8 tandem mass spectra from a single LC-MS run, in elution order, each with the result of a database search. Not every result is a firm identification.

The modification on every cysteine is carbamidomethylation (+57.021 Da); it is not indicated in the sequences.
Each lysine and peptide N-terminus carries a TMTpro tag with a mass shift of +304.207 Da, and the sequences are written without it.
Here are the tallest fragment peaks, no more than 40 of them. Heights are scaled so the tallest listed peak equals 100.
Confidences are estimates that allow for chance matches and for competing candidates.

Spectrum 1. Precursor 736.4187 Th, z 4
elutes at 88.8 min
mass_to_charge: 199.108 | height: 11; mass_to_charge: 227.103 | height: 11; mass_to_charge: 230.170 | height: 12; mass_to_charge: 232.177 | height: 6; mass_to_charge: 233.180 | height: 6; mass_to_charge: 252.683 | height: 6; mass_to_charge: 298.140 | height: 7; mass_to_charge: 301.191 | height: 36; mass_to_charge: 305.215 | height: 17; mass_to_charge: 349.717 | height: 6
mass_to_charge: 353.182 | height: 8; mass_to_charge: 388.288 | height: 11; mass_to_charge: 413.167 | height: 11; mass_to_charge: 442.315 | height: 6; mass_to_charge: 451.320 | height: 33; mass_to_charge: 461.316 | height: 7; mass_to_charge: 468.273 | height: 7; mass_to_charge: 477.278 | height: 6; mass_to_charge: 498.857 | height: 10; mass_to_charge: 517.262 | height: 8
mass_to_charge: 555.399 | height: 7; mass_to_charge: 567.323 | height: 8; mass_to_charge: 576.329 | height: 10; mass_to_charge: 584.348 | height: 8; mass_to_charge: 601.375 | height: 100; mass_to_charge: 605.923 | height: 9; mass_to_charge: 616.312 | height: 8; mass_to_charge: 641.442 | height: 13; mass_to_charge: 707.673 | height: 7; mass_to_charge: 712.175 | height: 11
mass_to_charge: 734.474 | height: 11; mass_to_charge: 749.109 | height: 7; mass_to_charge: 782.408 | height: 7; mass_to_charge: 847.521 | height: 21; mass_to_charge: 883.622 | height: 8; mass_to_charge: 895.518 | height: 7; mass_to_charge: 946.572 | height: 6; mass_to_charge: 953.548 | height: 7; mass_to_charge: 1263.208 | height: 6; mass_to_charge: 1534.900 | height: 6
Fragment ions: int TP (199.11), int PE (227.10), int PEA (298.14), b3-H3PO4^2+ (301.19), intact tag (305.22), b4-H3PO4^2+ (349.72), int PPGT (353.18), int PEAD (413.17), y2^2+ (442.32), y1 (451.32), b1 (461.32), b7-H3PO4^2+ (477.28), y3^2+ (498.86), b7-H2O^2+ (517.26), y4^2+ (555.40), b9-H3PO4^2+ (576.33), b3-H3PO4 (601.38), y5^2+ (605.92), b9-H2O^2+ (616.31), y6^2+ (641.44), y8^2+ (734.47), b13-H3PO4^2+ (782.41), y10^2+ (847.52), y2 (883.62), y12^2+ (946.57), b7-H3PO4 (953.55)
Leading candidate: RAS(ph)PPGTPTPEADATLLKK
Reliability: 99%
Lower-ranked matches: nothing close
Neutral mass: 2941.646 Da
Stretches of unproven order: A2-T7, P8-T9, P10-E11, A12-D13

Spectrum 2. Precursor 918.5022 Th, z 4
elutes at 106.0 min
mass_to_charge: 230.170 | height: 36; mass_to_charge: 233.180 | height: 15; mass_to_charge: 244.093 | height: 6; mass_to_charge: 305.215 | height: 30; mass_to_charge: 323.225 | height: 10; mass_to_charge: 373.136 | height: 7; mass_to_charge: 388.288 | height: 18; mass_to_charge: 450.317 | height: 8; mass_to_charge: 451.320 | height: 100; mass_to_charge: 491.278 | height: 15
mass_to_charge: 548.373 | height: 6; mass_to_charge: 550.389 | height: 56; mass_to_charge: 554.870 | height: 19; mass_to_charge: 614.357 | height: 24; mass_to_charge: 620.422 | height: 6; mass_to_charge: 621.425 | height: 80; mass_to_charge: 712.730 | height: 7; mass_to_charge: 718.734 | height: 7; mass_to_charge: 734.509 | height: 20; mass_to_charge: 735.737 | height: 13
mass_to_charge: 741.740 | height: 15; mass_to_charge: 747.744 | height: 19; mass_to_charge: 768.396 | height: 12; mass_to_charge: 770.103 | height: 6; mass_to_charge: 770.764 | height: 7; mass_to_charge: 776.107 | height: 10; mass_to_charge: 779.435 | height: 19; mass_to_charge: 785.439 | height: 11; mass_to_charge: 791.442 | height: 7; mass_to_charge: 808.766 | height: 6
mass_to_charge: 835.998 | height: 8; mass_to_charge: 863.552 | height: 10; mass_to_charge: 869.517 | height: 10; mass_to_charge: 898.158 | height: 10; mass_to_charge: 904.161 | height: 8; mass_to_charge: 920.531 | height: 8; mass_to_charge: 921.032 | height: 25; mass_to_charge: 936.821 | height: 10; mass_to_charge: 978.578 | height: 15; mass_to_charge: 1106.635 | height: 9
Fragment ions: int QD (244.09), intact tag (305.22), int QDE (373.14), y1 (451.32), b2 (491.28), y2 (550.39), y3 (621.43), y4 (734.51), b7^2+ (836.00), y5 (863.55), b9-H3PO4^2+ (921.03), b17^3+ (936.82), y6 (978.58), y7 (1106.64)
Leading candidate: ADEGKKETS(ph)PESSLIQDEIAVK
Reliability: 75%
Lower-ranked matches: ADEGKKET(ph)SPESSLIQDEIAVK, probability 10%
Neutral mass: 3669.980 Da

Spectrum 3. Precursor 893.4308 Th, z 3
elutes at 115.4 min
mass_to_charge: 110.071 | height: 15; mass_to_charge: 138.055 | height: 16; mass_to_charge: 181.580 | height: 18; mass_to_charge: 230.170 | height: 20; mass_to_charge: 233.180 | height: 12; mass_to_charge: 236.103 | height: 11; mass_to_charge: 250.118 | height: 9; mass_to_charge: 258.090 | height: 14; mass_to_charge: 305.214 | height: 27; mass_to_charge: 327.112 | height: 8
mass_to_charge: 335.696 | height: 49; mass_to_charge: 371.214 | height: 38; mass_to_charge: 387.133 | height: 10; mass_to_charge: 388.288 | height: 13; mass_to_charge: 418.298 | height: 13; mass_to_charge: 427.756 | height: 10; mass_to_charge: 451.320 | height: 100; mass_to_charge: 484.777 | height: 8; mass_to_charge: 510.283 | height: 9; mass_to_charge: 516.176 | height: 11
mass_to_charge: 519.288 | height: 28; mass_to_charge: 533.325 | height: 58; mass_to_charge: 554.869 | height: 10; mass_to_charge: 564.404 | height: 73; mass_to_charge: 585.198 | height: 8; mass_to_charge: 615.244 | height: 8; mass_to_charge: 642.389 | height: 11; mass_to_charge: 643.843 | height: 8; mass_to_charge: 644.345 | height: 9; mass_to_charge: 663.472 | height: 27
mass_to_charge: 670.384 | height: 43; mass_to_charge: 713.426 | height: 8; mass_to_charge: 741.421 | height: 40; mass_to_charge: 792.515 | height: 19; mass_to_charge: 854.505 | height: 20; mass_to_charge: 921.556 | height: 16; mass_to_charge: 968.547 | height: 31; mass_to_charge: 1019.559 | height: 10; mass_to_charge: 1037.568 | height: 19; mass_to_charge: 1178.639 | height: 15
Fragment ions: immonium H (110.07), int PC (258.09), intact tag (305.21), b3^2+ (335.70), b4^2+ (371.21), int PCE (387.13), b1 (418.30), b5^2+ (427.76), y1 (451.32), b6^2+ (484.78), int PCEE (516.18), b7-H3PO4^2+ (519.29), b2 (533.33), y2 (564.40), int PCEEV (615.24), a3 (642.39), y3 (663.47), b3 (670.38), a4 (713.43), b4 (741.42), y4 (792.52), b5 (854.51), y5 (921.56), b6 (968.55), b7-H3PO4 (1037.57), y7 (1178.64)
Leading candidate: LDHALNS(ph)PTS(ph)PCEEVIK
Reliability: 85%
Lower-ranked matches: LDHALNS(ph)PT(ph)SPCEEVIK, probability 10%
Neutral mass: 2677.271 Da
Stretches of unproven order: S7-S10, P11-C12

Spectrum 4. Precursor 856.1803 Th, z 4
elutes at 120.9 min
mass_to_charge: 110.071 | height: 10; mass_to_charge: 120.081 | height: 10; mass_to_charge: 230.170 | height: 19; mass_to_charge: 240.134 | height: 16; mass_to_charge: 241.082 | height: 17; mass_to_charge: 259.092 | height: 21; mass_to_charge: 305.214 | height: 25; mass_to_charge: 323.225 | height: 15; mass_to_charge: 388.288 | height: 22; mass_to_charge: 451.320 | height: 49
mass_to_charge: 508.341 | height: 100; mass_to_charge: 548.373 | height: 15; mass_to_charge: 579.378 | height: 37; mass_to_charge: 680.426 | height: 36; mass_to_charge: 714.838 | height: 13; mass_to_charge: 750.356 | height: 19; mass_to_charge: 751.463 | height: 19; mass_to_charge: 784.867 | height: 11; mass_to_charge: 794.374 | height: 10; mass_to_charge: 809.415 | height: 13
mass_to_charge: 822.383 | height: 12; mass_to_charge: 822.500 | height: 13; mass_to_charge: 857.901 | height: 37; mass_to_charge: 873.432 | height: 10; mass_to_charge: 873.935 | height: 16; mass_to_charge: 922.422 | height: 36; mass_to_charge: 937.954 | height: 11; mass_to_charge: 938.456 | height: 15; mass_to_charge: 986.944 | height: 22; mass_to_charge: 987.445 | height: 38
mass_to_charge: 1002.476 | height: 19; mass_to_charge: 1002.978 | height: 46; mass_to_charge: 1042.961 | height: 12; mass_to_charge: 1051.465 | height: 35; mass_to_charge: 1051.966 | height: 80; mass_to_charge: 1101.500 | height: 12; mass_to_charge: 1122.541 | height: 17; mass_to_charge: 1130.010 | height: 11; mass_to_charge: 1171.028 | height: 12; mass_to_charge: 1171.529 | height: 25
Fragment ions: int EE-H2O (241.08), int EE (259.09), intact tag (305.21), y1 (451.32), y2 (508.34), a3 (548.37), y3 (579.38), y4 (680.43), b10^2+ (714.84), b11^2+ (750.36), y5 (751.46), b12-H2O^2+ (784.87), b13^2+ (822.38), y6 (822.50), b14^2+ (857.90), b15-H3PO4^2+ (873.43), b15-H3PO4^2+ 13C (873.94), b15^2+ (922.42), b16-H3PO4^2+ (937.95), b16-H3PO4^2+ 13C (938.46), b16^2+ (986.94), b16^2+ 13C (987.45), b17-H3PO4^2+ (1002.48), b17-NH3^2+ (1042.96), b17^2+ (1051.47), b17^2+ 13C (1051.97), b20-H2O^2+ (1171.03), b20-NH3^2+ (1171.53)
Leading candidate: AISVRGDS(ph)EEASGAEEEVGTVAAAATAGK
Reliability: 50%
Lower-ranked matches: AIS(ph)VRGDSEEASGAEEEVGTVAAAATAGK, probability 40%
Neutral mass: 3420.692 Da

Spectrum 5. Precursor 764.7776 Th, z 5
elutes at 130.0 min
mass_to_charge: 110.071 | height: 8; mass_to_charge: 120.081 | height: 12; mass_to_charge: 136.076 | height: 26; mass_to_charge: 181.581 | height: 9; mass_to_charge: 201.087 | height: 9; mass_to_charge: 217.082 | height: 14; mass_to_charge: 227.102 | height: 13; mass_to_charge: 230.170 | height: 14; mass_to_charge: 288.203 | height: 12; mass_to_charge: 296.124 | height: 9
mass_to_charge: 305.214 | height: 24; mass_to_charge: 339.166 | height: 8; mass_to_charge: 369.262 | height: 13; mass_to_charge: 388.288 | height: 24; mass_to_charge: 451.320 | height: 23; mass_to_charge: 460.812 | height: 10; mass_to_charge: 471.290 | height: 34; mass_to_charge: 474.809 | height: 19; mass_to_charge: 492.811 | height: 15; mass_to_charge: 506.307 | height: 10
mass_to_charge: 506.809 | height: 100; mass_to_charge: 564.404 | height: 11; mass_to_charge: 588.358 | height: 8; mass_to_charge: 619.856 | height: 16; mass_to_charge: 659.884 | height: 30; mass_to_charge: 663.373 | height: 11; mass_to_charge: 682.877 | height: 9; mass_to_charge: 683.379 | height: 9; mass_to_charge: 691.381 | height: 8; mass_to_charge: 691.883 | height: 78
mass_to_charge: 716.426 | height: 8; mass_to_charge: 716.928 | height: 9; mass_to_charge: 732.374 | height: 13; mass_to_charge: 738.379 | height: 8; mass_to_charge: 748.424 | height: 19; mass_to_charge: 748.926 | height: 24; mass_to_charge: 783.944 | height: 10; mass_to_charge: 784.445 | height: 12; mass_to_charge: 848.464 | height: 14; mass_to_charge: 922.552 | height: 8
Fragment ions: immonium H (110.07), immonium F (120.08), immonium Y (136.08), int AE (201.09), y2-H2O (217.08), int PE (227.10), intact tag (305.21), b1^2+ (369.26), b3^2+ (471.29), b4^2+ (506.81), b6^2+ (619.86), b7^2+ (663.37), b8-H2O^2+ (682.88), b8-H2O^2+ 13C (683.38), b8^2+ (691.88), b9^2+ (748.42), b9^2+ 13C (748.93), b10^2+ (783.94), b10^2+ 13C (784.45), b11^2+ (848.46)
Leading candidate: KM(ox)GAPESGLAEY(ph)LFDKHTLGDSDNES
Reliability: 70%
Lower-ranked matches: KM(ox)GAPESGLAEYLFDKHTLGDS(ph)DNES, probability 10%; KM(ox)GAPESGLAEYLFDKHTLGDSDNES(ph), probability 5%
Neutral mass: 3818.852 Da

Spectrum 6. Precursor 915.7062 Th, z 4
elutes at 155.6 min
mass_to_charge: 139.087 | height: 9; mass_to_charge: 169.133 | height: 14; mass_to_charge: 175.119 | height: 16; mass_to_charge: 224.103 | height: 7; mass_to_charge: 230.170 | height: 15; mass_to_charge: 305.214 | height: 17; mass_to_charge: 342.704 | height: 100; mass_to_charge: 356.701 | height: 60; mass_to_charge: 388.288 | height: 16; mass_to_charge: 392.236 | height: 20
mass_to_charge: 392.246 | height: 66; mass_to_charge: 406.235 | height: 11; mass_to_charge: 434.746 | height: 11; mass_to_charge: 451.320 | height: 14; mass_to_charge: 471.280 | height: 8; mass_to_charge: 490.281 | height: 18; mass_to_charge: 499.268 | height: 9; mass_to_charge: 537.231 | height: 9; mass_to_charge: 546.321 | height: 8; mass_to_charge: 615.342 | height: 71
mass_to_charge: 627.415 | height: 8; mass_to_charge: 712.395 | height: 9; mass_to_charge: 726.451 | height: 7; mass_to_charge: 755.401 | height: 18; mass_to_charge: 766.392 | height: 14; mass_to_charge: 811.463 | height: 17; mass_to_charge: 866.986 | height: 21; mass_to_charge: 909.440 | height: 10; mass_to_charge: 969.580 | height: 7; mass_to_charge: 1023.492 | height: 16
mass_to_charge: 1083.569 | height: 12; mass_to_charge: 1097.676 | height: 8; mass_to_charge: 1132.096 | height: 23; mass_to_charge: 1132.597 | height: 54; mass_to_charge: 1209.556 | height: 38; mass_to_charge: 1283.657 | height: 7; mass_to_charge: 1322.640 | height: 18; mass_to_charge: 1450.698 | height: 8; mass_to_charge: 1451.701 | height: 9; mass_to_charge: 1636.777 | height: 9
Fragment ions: y1 (175.12), intact tag (305.21), b1 (392.25), y4 (490.28), b3 (546.32), b4-H3PO4 (615.34), int PPK (627.42), b5-H3PO4 (712.40), y6 (766.39), b6-H3PO4 (811.46), b6 (909.44), y8 (1023.49), y15^2+ (1083.57), y16^2+ (1132.10), y16^2+ 13C (1132.60), y10 (1209.56), y11 (1322.64), y12 (1450.70), y12 13C (1451.70), y13 (1636.78)
Leading candidate: SPGS(ph)PVGEGTGSPPKWQIGEQEFEALMR
Reliability: 99%
Lower-ranked matches: nothing close
Neutral mass: 3658.796 Da
Stretches of unproven order: P2-G3, S4-V6, G7-S12, P14-K15, G19-E20, Q21-E22, F23-E24, A25-M27

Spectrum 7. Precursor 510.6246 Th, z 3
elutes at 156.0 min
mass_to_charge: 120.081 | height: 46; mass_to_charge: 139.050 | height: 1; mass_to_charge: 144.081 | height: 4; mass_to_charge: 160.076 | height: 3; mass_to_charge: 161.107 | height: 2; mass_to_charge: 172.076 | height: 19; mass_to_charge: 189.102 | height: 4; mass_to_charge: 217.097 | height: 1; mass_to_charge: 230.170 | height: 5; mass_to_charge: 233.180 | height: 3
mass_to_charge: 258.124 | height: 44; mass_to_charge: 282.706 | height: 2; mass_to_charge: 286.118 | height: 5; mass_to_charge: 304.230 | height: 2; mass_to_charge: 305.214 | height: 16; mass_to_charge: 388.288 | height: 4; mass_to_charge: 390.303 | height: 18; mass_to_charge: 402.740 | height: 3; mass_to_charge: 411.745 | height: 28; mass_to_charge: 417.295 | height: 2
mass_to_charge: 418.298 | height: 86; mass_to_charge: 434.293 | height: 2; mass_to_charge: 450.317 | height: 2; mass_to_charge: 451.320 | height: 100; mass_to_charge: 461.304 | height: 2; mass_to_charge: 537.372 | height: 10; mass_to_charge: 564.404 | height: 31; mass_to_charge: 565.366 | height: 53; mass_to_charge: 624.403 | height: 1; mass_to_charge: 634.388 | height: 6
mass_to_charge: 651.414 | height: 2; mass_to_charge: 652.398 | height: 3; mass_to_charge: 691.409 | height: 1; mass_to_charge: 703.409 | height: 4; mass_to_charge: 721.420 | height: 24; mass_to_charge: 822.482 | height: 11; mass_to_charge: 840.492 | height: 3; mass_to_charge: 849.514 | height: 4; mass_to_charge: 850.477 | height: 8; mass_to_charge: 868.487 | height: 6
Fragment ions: immonium F (120.08), y2^2+ (282.71), intact tag (305.21), a1 (390.30), b1 (418.30), y1-NH3 (434.29), y1 (451.32), a2 (537.37), y2 (564.40), b2 (565.37), a3 (624.40), b3-H2O (634.39), b3 (652.40), b4-H3PO4 (721.42), b5-H3PO4 (868.49)
Leading candidate: LFSS(ph)FLK
Reliability: 95%
Lower-ranked matches: nothing close
Neutral mass: 1528.852 Da
Stretches of unproven order: S4-F5

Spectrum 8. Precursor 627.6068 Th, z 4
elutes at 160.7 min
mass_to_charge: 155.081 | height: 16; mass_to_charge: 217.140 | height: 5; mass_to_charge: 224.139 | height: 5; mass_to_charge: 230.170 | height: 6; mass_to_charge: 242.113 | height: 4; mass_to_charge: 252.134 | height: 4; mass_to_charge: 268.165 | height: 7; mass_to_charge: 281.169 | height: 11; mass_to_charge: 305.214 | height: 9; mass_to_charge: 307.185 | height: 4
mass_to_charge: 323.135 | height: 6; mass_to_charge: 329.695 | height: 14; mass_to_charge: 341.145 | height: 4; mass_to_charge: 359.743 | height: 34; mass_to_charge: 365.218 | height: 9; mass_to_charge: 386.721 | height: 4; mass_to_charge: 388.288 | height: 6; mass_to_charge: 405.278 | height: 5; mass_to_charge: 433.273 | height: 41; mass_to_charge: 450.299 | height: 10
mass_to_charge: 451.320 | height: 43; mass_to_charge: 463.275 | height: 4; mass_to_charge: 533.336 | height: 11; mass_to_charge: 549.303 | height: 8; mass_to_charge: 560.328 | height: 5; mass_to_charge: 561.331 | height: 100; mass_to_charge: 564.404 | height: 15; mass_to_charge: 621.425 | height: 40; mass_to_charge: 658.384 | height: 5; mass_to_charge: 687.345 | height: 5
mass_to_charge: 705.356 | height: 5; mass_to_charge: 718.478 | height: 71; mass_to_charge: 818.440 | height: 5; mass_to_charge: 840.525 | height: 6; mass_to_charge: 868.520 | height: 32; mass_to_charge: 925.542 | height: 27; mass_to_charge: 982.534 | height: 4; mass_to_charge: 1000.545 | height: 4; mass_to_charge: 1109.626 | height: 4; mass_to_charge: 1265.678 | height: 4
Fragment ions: int GP (155.08), int GPS (242.11), int PLG (268.17), intact tag (305.21), y4^2+ (359.74), int PPLG (365.22), a1 (405.28), b1 (433.27), y1 (451.32), a2 (533.34), int PPLGPS (549.30), b2 (561.33), y2 (564.40), y3 (621.43), b3 (658.38), y4 (718.48), a5 (840.53), b5 (868.52), b6 (925.54), b8 (1109.63), b10-H3PO4 (1265.68)
Leading candidate: QQPPLGPSSS(ph)LLSLPGLK
Reliability: 30%
Lower-ranked matches: QQPPLGPSSSLLS(ph)LPGLK, probability 30%; QQPPLGPSS(ph)SLLSLPGLK, probability 30%
Neutral mass: 2506.398 Da

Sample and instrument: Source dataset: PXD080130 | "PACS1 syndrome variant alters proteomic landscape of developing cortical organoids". Source organism: Homo sapiens. Sample details: material: cortical organoids. Enzyme used for proteolysis: trypsin. Which instrument and fragmentation? Orbitrap Fusion Lumos and HCD.